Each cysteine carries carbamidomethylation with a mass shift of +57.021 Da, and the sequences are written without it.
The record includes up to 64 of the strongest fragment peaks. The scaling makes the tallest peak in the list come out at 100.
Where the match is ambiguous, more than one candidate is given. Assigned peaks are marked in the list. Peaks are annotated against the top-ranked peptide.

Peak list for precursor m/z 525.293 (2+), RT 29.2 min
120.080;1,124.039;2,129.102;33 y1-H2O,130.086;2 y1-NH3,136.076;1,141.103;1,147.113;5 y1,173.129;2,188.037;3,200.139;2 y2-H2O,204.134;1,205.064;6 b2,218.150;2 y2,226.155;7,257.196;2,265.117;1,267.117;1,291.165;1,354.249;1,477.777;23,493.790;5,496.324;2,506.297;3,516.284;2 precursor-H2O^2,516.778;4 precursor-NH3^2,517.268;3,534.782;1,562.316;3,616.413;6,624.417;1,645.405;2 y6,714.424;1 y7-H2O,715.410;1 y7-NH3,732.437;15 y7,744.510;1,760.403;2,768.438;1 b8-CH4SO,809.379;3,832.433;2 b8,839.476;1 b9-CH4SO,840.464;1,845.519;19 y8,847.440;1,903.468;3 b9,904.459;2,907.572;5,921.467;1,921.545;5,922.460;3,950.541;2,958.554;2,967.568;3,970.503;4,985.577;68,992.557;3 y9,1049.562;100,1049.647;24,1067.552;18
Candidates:
  GM(+15.99)ISGRLTAK (firm, 99%)
Modifications: oxidation on M2; Formula: C43H80N14O14S; Bond coverage: 6 of 9; Source protein: ATP-dependent RNA helicase DHX29 (DHX29, Q7Z478); Position in protein: 113-122; Protein's organism: Homo sapiens; Precursor neutral mass: 1048.571 Da; Residues the ladder does not order: G5-T8

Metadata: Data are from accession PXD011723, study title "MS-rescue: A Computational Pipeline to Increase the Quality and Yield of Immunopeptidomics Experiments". The sample material stems from Homo sapiens. Detergent lysis, W6/32 anti-HLA class I immunoprecipitation, acid elution, reversed-phase prefractionation pooled into two fractions (odd/even), nano-UPLC-MS/MS on Orbitrap Fusion Lumos, unspecific cleavage, label-free. The sample: strain: Jurkat; material: cells; health: T-cell acute lymphoblastic leukemia; treatment: lysis with Triton X-100; dose: 0.113% (w/v); detergent concentration: high relative to critical micelle concentration; extract: HLA class I immunoprecipitation (W6/32); fraction: pooled odd fractions. No enzymatic digestion preceded the measurement of these peptides. The peptides were measured on Orbitrap Fusion Lumos.